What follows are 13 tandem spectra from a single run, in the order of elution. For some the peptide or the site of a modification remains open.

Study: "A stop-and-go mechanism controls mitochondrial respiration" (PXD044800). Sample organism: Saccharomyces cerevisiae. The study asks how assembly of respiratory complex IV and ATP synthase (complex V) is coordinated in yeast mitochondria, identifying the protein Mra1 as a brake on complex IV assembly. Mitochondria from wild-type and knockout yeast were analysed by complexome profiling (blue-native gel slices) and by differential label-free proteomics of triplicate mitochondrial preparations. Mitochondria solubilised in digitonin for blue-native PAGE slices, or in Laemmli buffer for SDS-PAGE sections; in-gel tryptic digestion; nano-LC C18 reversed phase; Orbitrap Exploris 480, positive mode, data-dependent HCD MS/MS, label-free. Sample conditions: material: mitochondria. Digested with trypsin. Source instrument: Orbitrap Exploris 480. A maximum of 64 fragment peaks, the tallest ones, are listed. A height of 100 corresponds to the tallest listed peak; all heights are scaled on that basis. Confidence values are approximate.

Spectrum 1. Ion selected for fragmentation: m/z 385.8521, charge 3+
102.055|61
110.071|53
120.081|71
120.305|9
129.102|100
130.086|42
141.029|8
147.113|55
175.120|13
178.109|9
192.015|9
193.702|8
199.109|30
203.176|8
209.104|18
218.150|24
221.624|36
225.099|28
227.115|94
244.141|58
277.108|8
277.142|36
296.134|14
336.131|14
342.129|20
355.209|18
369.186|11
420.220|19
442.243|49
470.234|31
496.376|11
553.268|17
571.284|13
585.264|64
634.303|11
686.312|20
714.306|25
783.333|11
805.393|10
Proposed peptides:
* SRPEDESHAK: high, 99%
Modifications: none; Elemental formula: C46H74N16O19; Error: +2.5 ppm; Intensity explained: 79%; Cleavages seen: 7 of 9; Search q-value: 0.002; Peptide ends: one end was not made by the enzyme
Fragment ions:
102.055|61 (E immonium)
110.071|53 (H immonium)
120.081|71 (?)
120.305|9 (?)
129.102|100 (y1-H2O+)
130.086|42 (y1-NH3+)
141.029|8 (?)
147.113|55 (y1+)
175.120|13 (?)
178.109|9 (y3++)
192.015|9 (?)
193.702|8 (?)
199.109|30 (?)
203.176|8 (?)
209.104|18 (int HA)
218.150|24 (y2+)
221.624|36 (y4++)
225.099|28 (int SH)
227.115|94 (b2-NH3+)
244.141|58 (b2+)
277.108|8 (?)
277.142|36 (y5-H2O++)
296.134|14 (int SHA)
336.131|14 (?)
342.129|20 (int PED)
355.209|18 (y3+)
369.186|11 (?)
420.220|19 (?)
442.243|49 (y4+)
470.234|31 (b4+)
496.376|11 (?)
553.268|17 (y5-H2O+)
571.284|13 (y5+)
585.264|64 (b5+)
634.303|11 (?)
686.312|20 (y6+)
714.306|25 (b6+)
783.333|11 (b7-H2O+)
805.393|10 (?)

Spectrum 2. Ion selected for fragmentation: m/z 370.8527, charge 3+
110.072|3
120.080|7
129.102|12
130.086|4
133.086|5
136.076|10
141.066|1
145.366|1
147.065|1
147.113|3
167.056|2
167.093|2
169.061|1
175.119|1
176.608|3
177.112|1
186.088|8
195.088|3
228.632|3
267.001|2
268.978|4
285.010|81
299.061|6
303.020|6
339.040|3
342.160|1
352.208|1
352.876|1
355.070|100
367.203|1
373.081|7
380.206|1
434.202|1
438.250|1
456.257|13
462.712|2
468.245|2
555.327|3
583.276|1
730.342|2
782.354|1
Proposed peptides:
* GKGHFDTGYK as its M+1 isotope: fairly high, 90%
Modifications: none; Elemental formula: C50H72N14O15; Intensity explained: 16%; Cleavages seen: 7 of 9; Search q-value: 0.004
Fragment ions:
110.072|3 (H immonium)
120.080|7 (F immonium)
129.102|12 (y1-H2O+)
130.086|4 (y1-NH3+)
133.086|5 (?)
136.076|10 (Y immonium)
141.066|1 (?)
145.366|1 (?)
147.065|1 (?)
147.113|3 (y1+)
167.056|2 (?)
167.093|2 (?)
169.061|1 (?)
175.119|1 (?)
176.608|3 (?)
177.112|1 (?)
186.088|8 (?)
195.088|3 (?)
228.632|3 (?)
267.001|2 (?)
268.978|4 (?)
285.010|81 (?)
299.061|6 (?)
303.020|6 (?)
339.040|3 (?)
342.160|1 (?)
352.208|1 (a4+)
352.876|1 (?)
355.070|100 (?)
367.203|1 (y3+)
373.081|7 (?)
380.206|1 (b4+)
434.202|1 (y7++)
438.250|1 (?)
456.257|13 (?)
462.712|2 (y8++)
468.245|2 (y4+)
555.327|3 (?)
583.276|1 (y5+)
730.342|2 (y6+)
782.354|1 (b8-H2O+)

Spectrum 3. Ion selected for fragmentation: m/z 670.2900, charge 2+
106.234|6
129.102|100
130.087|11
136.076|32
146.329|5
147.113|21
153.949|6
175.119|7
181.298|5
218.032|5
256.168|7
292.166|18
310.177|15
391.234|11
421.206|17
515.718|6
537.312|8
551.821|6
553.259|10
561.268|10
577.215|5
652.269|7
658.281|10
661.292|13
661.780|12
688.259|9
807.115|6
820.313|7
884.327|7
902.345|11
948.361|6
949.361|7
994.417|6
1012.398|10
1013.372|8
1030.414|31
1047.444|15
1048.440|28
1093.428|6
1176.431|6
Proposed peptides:
* YKVENEDQYK with an aluminium ion in place of three protons (+23.958 Da) (unlocalised): fairly high, 90%
Fragment ions:
106.234|6 (?)
129.102|100 (y1-H2O+)
130.087|11 (y1-NH3+)
136.076|32 (Y immonium)
146.329|5 (?)
147.113|21 (y1+)
153.949|6 (?)
175.119|7 (?)
181.298|5 (?)
218.032|5 (?)
256.168|7 (?)
292.166|18 (b2+)
310.177|15 (y2+)
391.234|11 (b3+)
421.206|17 (y3-NH3+)
515.718|6 (?)
537.312|8 (?)
551.821|6 (?)
553.259|10 (y4+)
561.268|10 (?)
577.215|5 (?)
652.269|7 (?)
658.281|10 (b5+)
661.292|13 (p-H2O++)
661.780|12 (p-NH3++)
688.259|9 (?)
807.115|6 (?)
820.313|7 (?)
884.327|7 (b7-H2O+)
902.345|11 (b7+)
948.361|6 (?)
949.361|7 (y7+)
994.417|6 (?)
1012.398|10 (b8-H2O+)
1013.372|8 (b8-NH3+)
1030.414|31 (b8+)
1047.444|15 (?)
1048.440|28 (?)
1093.428|6 (?)
1176.431|6 (b9-NH3+)

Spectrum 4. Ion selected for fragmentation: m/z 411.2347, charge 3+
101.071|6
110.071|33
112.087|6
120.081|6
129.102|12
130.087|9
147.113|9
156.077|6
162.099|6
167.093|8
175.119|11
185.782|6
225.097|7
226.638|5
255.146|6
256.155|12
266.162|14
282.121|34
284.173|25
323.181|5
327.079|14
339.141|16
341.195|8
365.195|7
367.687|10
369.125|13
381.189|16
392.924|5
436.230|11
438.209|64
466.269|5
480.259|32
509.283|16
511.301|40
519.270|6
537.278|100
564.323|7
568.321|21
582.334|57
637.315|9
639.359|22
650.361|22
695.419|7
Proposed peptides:
* (+57.02)-SHGVVIAGGIHK: low, 40%
* SH(+57.02)GVVIAGGIHK: very low, 30%
The site of the modification is ambiguous.
Fragment ions, taking the likeliest candidate:
101.071|6 (?)
110.071|33 (H immonium)
112.087|6 (?)
120.081|6 (?)
129.102|12 (y1-H2O+)
130.087|9 (y1-NH3+)
147.113|9 (y1+)
156.077|6 (?)
162.099|6 (?)
167.093|8 (?)
175.119|11 (?)
185.782|6 (?)
225.097|7 (?)
226.638|5 (?)
255.146|6 (?)
256.155|12 (y5++)
266.162|14 (y2-H2O+)
282.121|34 (b2+)
284.173|25 (y2+)
323.181|5 (?)
327.079|14 (?)
339.141|16 (b3+)
341.195|8 (?)
365.195|7 (int GGIH)
367.687|10 (?)
369.125|13 (?)
381.189|16 (?)
392.924|5 (?)
436.230|11 (?)
438.209|64 (b4+)
466.269|5 (?)
480.259|32 (?)
509.283|16 (a5+)
511.301|40 (y5+)
519.270|6 (b5-H2O+)
537.278|100 (b5+)
564.323|7 (?)
568.321|21 (?)
582.334|57 (y6+)
637.315|9 (?)
639.359|22 (?)
650.361|22 (b6+)
695.419|7 (y7+)

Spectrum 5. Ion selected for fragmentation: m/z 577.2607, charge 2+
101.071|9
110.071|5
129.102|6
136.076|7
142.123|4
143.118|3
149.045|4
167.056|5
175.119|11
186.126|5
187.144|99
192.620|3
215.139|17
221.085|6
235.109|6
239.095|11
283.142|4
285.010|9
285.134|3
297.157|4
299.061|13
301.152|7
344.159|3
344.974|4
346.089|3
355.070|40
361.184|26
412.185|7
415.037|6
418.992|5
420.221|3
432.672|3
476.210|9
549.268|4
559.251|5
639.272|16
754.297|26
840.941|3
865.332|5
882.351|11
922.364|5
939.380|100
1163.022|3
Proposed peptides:
* TLGQDYDE(+57.02)R: medium, 75%
Fragment ions:
101.071|9 (Q immonium)
110.071|5 (?)
129.102|6 (?)
136.076|7 (Y immonium)
142.123|4 (?)
143.118|3 (?)
149.045|4 (?)
167.056|5 (?)
175.119|11 (y1+)
186.126|5 (?)
187.144|99 (a2+)
192.620|3 (?)
215.139|17 (b2+)
221.085|6 (?)
235.109|6 (?)
239.095|11 (?)
283.142|4 (?)
285.010|9 (?)
285.134|3 (?)
297.157|4 (?)
299.061|13 (?)
301.152|7 (?)
344.159|3 (y2-NH3+)
344.974|4 (?)
346.089|3 (?)
355.070|40 (?)
361.184|26 (y2+)
412.185|7 (?)
415.037|6 (?)
418.992|5 (?)
420.221|3 (?)
432.672|3 (?)
476.210|9 (y3+)
549.268|4 (?)
559.251|5 (?)
639.272|16 (y4+)
754.297|26 (y5+)
840.941|3 (?)
865.332|5 (y6-NH3+)
882.351|11 (y6+)
922.364|5 (?)
939.380|100 (y7+)
1163.022|3 (?)

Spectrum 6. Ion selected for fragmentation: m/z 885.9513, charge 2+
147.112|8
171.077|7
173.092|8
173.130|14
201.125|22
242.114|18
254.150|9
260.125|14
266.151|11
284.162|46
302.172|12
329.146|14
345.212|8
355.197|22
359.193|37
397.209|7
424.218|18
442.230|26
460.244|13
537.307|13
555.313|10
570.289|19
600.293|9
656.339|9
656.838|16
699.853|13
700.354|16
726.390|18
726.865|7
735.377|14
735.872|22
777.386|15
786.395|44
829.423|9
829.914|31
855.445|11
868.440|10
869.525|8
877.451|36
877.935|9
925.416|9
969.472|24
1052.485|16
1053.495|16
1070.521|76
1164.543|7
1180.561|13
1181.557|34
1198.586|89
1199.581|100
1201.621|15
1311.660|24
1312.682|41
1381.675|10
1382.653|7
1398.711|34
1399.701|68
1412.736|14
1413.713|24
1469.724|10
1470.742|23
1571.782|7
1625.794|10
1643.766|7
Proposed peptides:
* LSTASIQTNERPNPDK: high, 99%
Modifications: none; Elemental formula: C73H123N23O28; Error: -1.5 ppm; Intensity explained: 68%; Cleavages seen: 13 of 15; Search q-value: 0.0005; Peptide ends: one end was not made by the enzyme
Fragment ions:
147.112|8 (y1+)
171.077|7 (?)
173.092|8 (int TA)
173.130|14 (a2+)
201.125|22 (b2+)
242.114|18 (int STA-H2O)
254.150|9 (?)
260.125|14 (int STA)
266.151|11 (?)
284.162|46 (b3-H2O+)
302.172|12 (b3+)
329.146|14 (?)
345.212|8 (?)
355.197|22 (b4-H2O+)
359.193|37 (y3+)
397.209|7 (?)
424.218|18 (?)
442.230|26 (b5-H2O+)
460.244|13 (b5+)
537.307|13 (?)
555.313|10 (b6-H2O+)
570.289|19 (y5+)
600.293|9 (?)
656.339|9 (y11++)
656.838|16 (?)
699.853|13 (y12++)
700.354|16 (y12++ M+1)
726.390|18 (y6+)
726.865|7 (y13-NH3++)
735.377|14 (y13++)
735.872|22 (y13++ M+1)
777.386|15 (y14-NH3++)
786.395|44 (?)
829.423|9 (y15++)
829.914|31 (?)
855.445|11 (y7+)
868.440|10 (?)
869.525|8 (?)
877.451|36 (p-NH3++)
877.935|9 (?)
925.416|9 (?)
969.472|24 (y8+)
1052.485|16 (?)
1053.495|16 (y9-NH3+)
1070.521|76 (y9+)
1164.543|7 (?)
1180.561|13 (y10-H2O+)
1181.557|34 (y10-NH3+)
1198.586|89 (y10+)
1199.581|100 (y10+ M+1)
1201.621|15 (b11+)
1311.660|24 (y11+)
1312.682|41 (?)
1381.675|10 (y12-NH3+)
1382.653|7 (?)
1398.711|34 (y12+)
1399.701|68 (?)
1412.736|14 (b13+)
1413.713|24 (?)
1469.724|10 (y13+)
1470.742|23 (?)
1571.782|7 (?)
1625.794|10 (?)
1643.766|7 (?)

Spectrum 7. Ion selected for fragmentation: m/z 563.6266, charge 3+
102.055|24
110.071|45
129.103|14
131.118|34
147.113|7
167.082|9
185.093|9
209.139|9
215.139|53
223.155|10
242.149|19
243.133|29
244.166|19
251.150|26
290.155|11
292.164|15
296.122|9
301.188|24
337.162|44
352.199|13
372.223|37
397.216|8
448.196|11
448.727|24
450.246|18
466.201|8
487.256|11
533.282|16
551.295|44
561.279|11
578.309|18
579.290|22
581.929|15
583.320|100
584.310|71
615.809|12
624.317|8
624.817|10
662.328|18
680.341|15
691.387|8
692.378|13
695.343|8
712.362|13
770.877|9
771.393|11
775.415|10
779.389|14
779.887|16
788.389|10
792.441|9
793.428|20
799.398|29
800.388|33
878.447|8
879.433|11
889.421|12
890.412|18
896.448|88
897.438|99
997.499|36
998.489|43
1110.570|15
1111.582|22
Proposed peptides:
* LQ(+0.98)AQHLTPSEPNAGPK: medium, 70%
* LQAQ(+0.98)HLTPSEPNAGPK: very low, 25%
The site of the modification is ambiguous.
Fragment ions, taking the likeliest candidate:
102.055|24 (E immonium)
110.071|45 (H immonium)
129.103|14 (y1-H2O+)
131.118|34 (?)
147.113|7 (y1+)
167.082|9 (int PS-H2O)
185.093|9 (int PS)
209.139|9 (?)
215.139|53 (a2+)
223.155|10 (int HL-CO)
242.149|19 (?)
243.133|29 (b2+)
244.166|19 (y2+)
251.150|26 (int HL)
290.155|11 (?)
292.164|15 (y6++)
296.122|9 (?)
301.188|24 (y3+)
337.162|44 (int AQH)
352.199|13 (int HLT)
372.223|37 (y4+)
397.216|8 (b7++)
448.196|11 (?)
448.727|24 (y9++)
450.246|18 (int AQHL)
466.201|8 (int Q(+0.98)AQH)
487.256|11 (?)
533.282|16 (?)
551.295|44 (a5+)
561.279|11 (b5-H2O+)
578.309|18 (?)
579.290|22 (b5+)
581.929|15 (?)
583.320|100 (y6+)
584.310|71 (?)
615.809|12 (y12-NH3++)
624.317|8 (y12++)
624.817|10 (y12++ M+1)
662.328|18 (?)
680.341|15 (?)
691.387|8 (?)
692.378|13 (b6+)
695.343|8 (y7-NH3+)
712.362|13 (y7+)
770.877|9 (?)
771.393|11 (?)
775.415|10 (b7-H2O+)
779.389|14 (y15-H2O++)
779.887|16 (y15-NH3++)
788.389|10 (y15++)
792.441|9 (?)
793.428|20 (b7+)
799.398|29 (y8+)
800.388|33 (?)
878.447|8 (y9-H2O+)
879.433|11 (y9-NH3+)
889.421|12 (?)
890.412|18 (?)
896.448|88 (y9+)
897.438|99 (?)
997.499|36 (y10+)
998.489|43 (?)
1110.570|15 (y11+)
1111.582|22 (?)

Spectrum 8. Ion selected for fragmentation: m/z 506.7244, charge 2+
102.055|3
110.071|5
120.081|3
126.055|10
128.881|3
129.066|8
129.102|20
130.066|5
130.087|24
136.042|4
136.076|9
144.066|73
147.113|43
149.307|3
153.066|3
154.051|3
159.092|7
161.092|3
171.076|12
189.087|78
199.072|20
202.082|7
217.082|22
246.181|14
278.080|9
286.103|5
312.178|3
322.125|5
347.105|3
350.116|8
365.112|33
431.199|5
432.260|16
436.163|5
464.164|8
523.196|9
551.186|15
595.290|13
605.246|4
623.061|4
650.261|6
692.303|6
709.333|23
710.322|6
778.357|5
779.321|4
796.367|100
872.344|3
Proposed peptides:
* DTSNM(+31.99)WVK: fairly high, 85%
Modifications: dioxidation on M5; Elemental formula: C42H65N11O16S; Error: +1.1 ppm; Intensity explained: 67%; Cleavages seen: 6 of 7; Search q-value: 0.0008
Fragment ions:
102.055|3 (?)
110.071|5 (?)
120.081|3 (?)
126.055|10 (?)
128.881|3 (?)
129.066|8 (?)
129.102|20 (y1-H2O+)
130.066|5 (?)
130.087|24 (y1-NH3+)
136.042|4 (?)
136.076|9 (?)
144.066|73 (?)
147.113|43 (y1+)
149.307|3 (?)
153.066|3 (?)
154.051|3 (?)
159.092|7 (W immonium)
161.092|3 (?)
171.076|12 (?)
189.087|78 (a2+)
199.072|20 (b2-H2O+)
202.082|7 (int SN)
217.082|22 (b2+)
246.181|14 (y2+)
278.080|9 (int NM(+31.99))
286.103|5 (b3-H2O+)
312.178|3 (?)
322.125|5 (?)
347.105|3 (?)
350.116|8 (int M(+31.99)W)
365.112|33 (int SNM(+31.99))
431.199|5 (?)
432.260|16 (y3+)
436.163|5 (?)
464.164|8 (?)
523.196|9 (?)
551.186|15 (?)
595.290|13 (y4+)
605.246|4 (?)
623.061|4 (?)
650.261|6 (?)
692.303|6 (y5-NH3+)
709.333|23 (y5+)
710.322|6 (?)
778.357|5 (y6-H2O+)
779.321|4 (?)
796.367|100 (y6+)
872.344|3 (?)

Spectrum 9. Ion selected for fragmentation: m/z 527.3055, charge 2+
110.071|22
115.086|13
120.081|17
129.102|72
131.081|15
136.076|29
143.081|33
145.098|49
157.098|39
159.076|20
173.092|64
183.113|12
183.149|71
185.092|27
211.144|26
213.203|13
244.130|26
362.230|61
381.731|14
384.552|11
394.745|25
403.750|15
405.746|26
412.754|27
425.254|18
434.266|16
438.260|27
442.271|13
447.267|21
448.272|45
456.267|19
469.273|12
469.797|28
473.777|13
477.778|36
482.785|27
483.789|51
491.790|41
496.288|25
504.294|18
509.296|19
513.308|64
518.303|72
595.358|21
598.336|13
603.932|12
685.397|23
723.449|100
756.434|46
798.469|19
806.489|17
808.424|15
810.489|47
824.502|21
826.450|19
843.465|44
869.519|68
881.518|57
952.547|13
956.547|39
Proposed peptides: unidentified

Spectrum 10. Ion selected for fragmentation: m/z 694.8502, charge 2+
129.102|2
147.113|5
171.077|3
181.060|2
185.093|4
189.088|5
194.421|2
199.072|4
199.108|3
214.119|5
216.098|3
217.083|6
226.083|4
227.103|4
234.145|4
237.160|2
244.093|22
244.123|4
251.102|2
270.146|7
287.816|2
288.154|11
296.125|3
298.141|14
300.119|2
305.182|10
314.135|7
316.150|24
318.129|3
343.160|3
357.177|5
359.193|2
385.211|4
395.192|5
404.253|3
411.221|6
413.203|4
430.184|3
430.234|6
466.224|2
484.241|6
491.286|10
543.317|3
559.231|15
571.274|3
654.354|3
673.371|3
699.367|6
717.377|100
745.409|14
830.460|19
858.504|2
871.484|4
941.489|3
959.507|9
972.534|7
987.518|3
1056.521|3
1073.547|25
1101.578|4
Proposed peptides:
* (+27.99)-STVNEIPESVASK: fairly high, 85%
Modifications: formylation on the N-terminus; Elemental formula: C58H97N15O24; Error: +2.0 ppm; Intensity explained: 77%; Cleavages seen: 10 of 12; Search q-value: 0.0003
Fragment ions:
129.102|2 (y1-H2O+)
147.113|5 (y1+)
171.077|3 (?)
181.060|2 (?)
185.093|4 (?)
189.088|5 (a2+)
194.421|2 (?)
199.072|4 (b2-H2O+)
199.108|3 (int PE-CO)
214.119|5 (int VN)
216.098|3 (int NE-CO)
217.083|6 (b2+)
226.083|4 (int NE-H2O)
227.103|4 (int PE)
234.145|4 (y2+)
237.160|2 (?)
244.093|22 (int NE)
244.123|4 (?)
251.102|2 (?)
270.146|7 (?)
287.816|2 (?)
288.154|11 (a3+)
296.125|3 (int PES-H2O)
298.141|14 (b3-H2O+)
300.119|2 (?)
305.182|10 (y3+)
314.135|7 (int PES)
316.150|24 (b3+)
318.129|3 (?)
343.160|3 (int VNE)
357.177|5 (int NEI)
359.193|2 (y7++)
385.211|4 (?)
395.192|5 (?)
404.253|3 (y4+)
411.221|6 (?)
413.203|4 (int PESV)
430.184|3 (?)
430.234|6 (?)
466.224|2 (?)
484.241|6 (int PESVA)
491.286|10 (y5+)
543.317|3 (?)
559.231|15 (b5+)
571.274|3 (int PESVAS)
654.354|3 (?)
673.371|3 (?)
699.367|6 (y7-H2O+)
717.377|100 (y7+)
745.409|14 (?)
830.460|19 (y8+)
858.504|2 (?)
871.484|4 (?)
941.489|3 (y9-H2O+)
959.507|9 (y9+)
972.534|7 (?)
987.518|3 (?)
1056.521|3 (y10-NH3+)
1073.547|25 (y10+)
1101.578|4 (?)

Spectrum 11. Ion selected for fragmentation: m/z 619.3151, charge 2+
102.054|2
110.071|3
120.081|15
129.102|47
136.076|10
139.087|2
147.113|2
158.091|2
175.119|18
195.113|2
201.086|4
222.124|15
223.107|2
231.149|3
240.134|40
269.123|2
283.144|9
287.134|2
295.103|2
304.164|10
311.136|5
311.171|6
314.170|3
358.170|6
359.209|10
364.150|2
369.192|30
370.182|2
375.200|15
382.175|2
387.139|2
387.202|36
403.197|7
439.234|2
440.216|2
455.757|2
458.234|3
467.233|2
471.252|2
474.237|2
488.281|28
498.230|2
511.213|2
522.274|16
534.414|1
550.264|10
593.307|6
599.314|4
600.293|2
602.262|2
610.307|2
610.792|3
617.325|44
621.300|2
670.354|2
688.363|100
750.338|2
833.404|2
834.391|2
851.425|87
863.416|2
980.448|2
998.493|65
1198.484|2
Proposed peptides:
* (-18.01)-EKFYAELAER: medium, 75%
Fragment ions:
102.054|2 (E immonium)
110.071|3 (?)
120.081|15 (F immonium)
129.102|47 (?)
136.076|10 (Y immonium)
139.087|2 (?)
147.113|2 (?)
158.091|2 (y1-NH3+)
175.119|18 (y1+)
195.113|2 (?)
201.086|4 (int AE)
222.124|15 (b2-H2O+)
223.107|2 (b2-NH3+)
231.149|3 (?)
240.134|40 (b2+)
269.123|2 (?)
283.144|9 (int FY-CO)
287.134|2 (y2-NH3+)
295.103|2 (?)
304.164|10 (y2+)
311.136|5 (int FY)
311.171|6 (?)
314.170|3 (int AEL)
358.170|6 (y3-NH3+)
359.209|10 (a3+)
364.150|2 (int YAE)
369.192|30 (b3-H2O+)
370.182|2 (?)
375.200|15 (y3+)
382.175|2 (int FYA)
387.139|2 (?)
387.202|36 (b3+)
403.197|7 (?)
439.234|2 (int KFY)
440.216|2 (?)
455.757|2 (?)
458.234|3 (?)
467.233|2 (?)
471.252|2 (y4-NH3+)
474.237|2 (?)
488.281|28 (y4+)
498.230|2 (?)
511.213|2 (?)
522.274|16 (a4+)
534.414|1 (?)
550.264|10 (b4+)
593.307|6 (a5+)
599.314|4 (y5-H2O+)
600.293|2 (y5-NH3+)
602.262|2 (?)
610.307|2 (p-H2O++)
610.792|3 (?)
617.325|44 (y5+)
621.300|2 (b5+)
670.354|2 (y6-H2O+)
688.363|100 (y6+)
750.338|2 (b6+)
833.404|2 (?)
834.391|2 (y7-NH3+)
851.425|87 (y7+)
863.416|2 (?)
980.448|2 (?)
998.493|65 (y8+)
1198.484|2 (?)

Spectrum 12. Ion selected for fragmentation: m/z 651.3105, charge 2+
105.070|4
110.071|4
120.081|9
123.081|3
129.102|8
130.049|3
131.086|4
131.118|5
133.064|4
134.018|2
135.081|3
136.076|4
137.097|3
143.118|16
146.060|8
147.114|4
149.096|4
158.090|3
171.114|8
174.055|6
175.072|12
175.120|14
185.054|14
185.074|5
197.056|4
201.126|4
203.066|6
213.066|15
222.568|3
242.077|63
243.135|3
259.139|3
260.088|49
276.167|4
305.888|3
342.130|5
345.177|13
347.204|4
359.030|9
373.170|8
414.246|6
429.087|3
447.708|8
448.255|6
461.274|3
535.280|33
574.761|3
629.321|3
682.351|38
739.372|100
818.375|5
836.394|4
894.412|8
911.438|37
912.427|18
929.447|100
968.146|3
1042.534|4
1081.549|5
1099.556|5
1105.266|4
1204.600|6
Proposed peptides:
* DSGLW(+3.99)GFSTATR: fairly high, 90%
Modifications: oxidation to kynurenine on W5; Elemental formula: C56H84N16O20; Error: +1.3 ppm; Intensity explained: 77%; Cleavages seen: 10 of 11; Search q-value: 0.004
Fragment ions:
105.070|4 (?)
110.071|4 (?)
120.081|9 (F immonium)
123.081|3 (?)
129.102|8 (?)
130.049|3 (?)
131.086|4 (?)
131.118|5 (?)
133.064|4 (?)
134.018|2 (?)
135.081|3 (?)
136.076|4 (?)
137.097|3 (?)
143.118|16 (int GL-CO)
146.060|8 (?)
147.114|4 (?)
149.096|4 (?)
158.090|3 (y1-NH3+)
171.114|8 (int GL)
174.055|6 (?)
175.072|12 (a2+)
175.120|14 (y1+)
185.054|14 (b2-H2O+)
185.074|5 (?)
197.056|4 (?)
201.126|4 (?)
203.066|6 (b2+)
213.066|15 (?)
222.568|3 (?)
242.077|63 (b3-H2O+)
243.135|3 (?)
259.139|3 (y2-NH3+)
260.088|49 (b3+)
276.167|4 (y2+)
305.888|3 (?)
342.130|5 (?)
345.177|13 (a4+)
347.204|4 (y3+)
359.030|9 (?)
373.170|8 (b4+)
414.246|6 (?)
429.087|3 (?)
447.708|8 (?)
448.255|6 (y4+)
461.274|3 (?)
535.280|33 (y5+)
574.761|3 (?)
629.321|3 (?)
682.351|38 (y6+)
739.372|100 (y7+)
818.375|5 (?)
836.394|4 (?)
894.412|8 (?)
911.438|37 (y8-H2O+)
912.427|18 (y8-NH3+)
929.447|100 (y8+)
968.146|3 (?)
1042.534|4 (y9+)
1081.549|5 (y10-H2O+)
1099.556|5 (y10+)
1105.266|4 (?)
1204.600|6 (?)

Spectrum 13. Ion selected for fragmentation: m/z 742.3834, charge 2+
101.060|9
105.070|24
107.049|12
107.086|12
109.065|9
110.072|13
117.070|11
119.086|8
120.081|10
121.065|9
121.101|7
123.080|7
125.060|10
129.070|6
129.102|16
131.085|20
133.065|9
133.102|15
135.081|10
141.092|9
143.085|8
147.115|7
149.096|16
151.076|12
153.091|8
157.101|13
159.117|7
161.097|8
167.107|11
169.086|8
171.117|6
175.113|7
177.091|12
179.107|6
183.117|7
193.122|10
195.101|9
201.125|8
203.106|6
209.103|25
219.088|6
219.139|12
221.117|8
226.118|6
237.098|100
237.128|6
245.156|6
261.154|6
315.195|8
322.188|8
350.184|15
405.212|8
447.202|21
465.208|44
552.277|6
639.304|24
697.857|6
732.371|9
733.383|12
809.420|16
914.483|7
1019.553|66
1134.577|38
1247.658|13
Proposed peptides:
* (+27.99)-AHIDPLGISFGSNK: fairly high, 85%
Modifications: formylation on the N-terminus; Elemental formula: C66H102N18O21; Error: +3.7 ppm; Intensity explained: 55%; Cleavages seen: 10 of 13; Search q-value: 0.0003
Fragment ions:
101.060|9 (?)
105.070|24 (?)
107.049|12 (?)
107.086|12 (?)
109.065|9 (?)
110.072|13 (H immonium)
117.070|11 (?)
119.086|8 (?)
120.081|10 (F immonium)
121.065|9 (?)
121.101|7 (?)
123.080|7 (?)
125.060|10 (?)
129.070|6 (?)
129.102|16 (y1-H2O+)
131.085|20 (?)
133.065|9 (?)
133.102|15 (?)
135.081|10 (?)
141.092|9 (?)
143.085|8 (?)
147.115|7 (y1+)
149.096|16 (?)
151.076|12 (?)
153.091|8 (?)
157.101|13 (?)
159.117|7 (?)
161.097|8 (?)
167.107|11 (?)
169.086|8 (?)
171.117|6 (?)
175.113|7 (?)
177.091|12 (?)
179.107|6 (?)
183.117|7 (?)
193.122|10 (?)
195.101|9 (?)
201.125|8 (int IS)
203.106|6 (?)
209.103|25 (a2+)
219.088|6 (b2-H2O+)
219.139|12 (?)
221.117|8 (?)
226.118|6 (?)
237.098|100 (b2+)
237.128|6 (?)
245.156|6 (?)
261.154|6 (y2+)
315.195|8 (?)
322.188|8 (a3+)
350.184|15 (b3+)
405.212|8 (y4+)
447.202|21 (b4-H2O+)
465.208|44 (b4+)
552.277|6 (y5+)
639.304|24 (y6+)
697.857|6 (?)
732.371|9 (b7+)
733.383|12 (p-H2O++)
809.420|16 (y8+)
914.483|7 (b9-H2O+)
1019.553|66 (y10+)
1134.577|38 (y11+)
1247.658|13 (y12+)